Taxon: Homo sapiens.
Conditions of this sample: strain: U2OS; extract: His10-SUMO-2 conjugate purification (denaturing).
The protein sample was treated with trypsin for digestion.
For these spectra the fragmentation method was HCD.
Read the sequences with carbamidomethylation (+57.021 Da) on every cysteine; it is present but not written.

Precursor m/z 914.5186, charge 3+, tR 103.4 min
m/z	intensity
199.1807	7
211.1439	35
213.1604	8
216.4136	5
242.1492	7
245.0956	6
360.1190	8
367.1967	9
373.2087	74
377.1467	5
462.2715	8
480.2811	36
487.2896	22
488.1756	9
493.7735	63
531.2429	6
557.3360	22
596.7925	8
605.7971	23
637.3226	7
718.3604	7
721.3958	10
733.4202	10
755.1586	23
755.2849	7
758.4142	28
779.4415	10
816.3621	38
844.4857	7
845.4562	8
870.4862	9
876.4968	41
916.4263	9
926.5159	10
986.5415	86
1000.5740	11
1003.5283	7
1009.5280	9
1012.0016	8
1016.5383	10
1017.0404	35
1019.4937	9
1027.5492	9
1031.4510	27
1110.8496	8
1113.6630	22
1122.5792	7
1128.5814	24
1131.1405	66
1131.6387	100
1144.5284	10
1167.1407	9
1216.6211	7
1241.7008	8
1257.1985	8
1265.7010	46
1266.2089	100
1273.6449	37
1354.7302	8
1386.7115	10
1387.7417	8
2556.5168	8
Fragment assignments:
* 487.2896 = y5
* 721.3958 = y7 +PH
* 986.5415 = y10 +PPA
* 493.7735 = y10++
* 1216.6211 = y12 +TE
* 1273.6449 = y13 +G
* 637.3226 = y13++
* 1386.7115 = y14 +L
* 1131.1405 = y23++
* 1265.7010 = y26++ +PTA
* 211.1439 = b2 +LP
* 480.2811 = b5 +PTA
* 733.4202 = b8 +PGV
* 1000.5740 = b11 +GPL
* 1113.6630 = b12 +L
* 373.2087 = y4-NH3
* 1257.1985 = y26-NH3++
* 462.2715 = b5-H2O
* 1167.1407 = b24-H2O++
* 242.1492 = int. LQ
* 367.1967 = int. PPTA
* 1131.6387 = y23++ 13C
* 1266.2089 = y26++ 13C
Leading candidate: LPPTAPGVGPLLLQLGTEPPAPHPGVSK selected as M+1
Conf.: fairly high, 90%
Molecular formula: C127H206N32O35
Matched intensity: 61%
Organism: Homo sapiens
Order not fixed by the main ion series: L1-P2, P3-A5, P6-V8, G9-L11, L13-Q14, T17-E18, P19-A21, P22-H23, P24-K28